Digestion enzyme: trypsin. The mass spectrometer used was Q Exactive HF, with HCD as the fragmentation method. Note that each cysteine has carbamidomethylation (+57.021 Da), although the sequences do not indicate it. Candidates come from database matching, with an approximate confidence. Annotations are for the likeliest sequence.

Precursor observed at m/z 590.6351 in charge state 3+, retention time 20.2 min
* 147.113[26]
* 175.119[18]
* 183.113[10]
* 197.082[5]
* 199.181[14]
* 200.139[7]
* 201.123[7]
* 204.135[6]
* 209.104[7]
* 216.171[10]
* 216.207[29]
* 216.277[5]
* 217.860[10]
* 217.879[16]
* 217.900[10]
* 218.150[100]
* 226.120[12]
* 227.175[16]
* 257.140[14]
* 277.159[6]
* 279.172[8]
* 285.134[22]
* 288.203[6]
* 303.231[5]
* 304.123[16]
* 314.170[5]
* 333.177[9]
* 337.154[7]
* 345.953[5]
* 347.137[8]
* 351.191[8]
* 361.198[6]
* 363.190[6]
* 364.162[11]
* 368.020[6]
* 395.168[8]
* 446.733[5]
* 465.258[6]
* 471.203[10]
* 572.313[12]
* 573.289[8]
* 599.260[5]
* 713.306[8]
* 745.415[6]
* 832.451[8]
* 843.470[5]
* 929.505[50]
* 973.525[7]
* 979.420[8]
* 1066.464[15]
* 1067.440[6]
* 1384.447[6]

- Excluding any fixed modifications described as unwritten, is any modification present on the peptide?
  Modifications to report: none.

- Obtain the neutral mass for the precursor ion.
  That works out to 1768.883 Da: (m/z − 1.00728) × 3.

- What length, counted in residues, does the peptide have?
  15 residues long.

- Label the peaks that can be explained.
  175.119: y(1) +R
288.203: y(2) +L
745.415: y(6)
832.451: y(7) +S
929.505: y(8) +P
465.258: y(8)^2
285.134: b(2) +HF
471.203: b(4) +GE
599.260: b(5) +Q
713.306: b(6) +N
257.140: a(2)

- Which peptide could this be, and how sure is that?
  * HFGEQNKPSSQEILR, 0.99

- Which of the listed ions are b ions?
  b2, b4, b5 and b6.

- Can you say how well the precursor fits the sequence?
  The calculated value is m/z 590.6358, and the resulting error is -1.2 ppm.

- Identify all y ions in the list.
  y1, y2, y6, y7 and y8.

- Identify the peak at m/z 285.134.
  m/z 285.134, ion b(2), the first 2 residues (HF), charge 1+.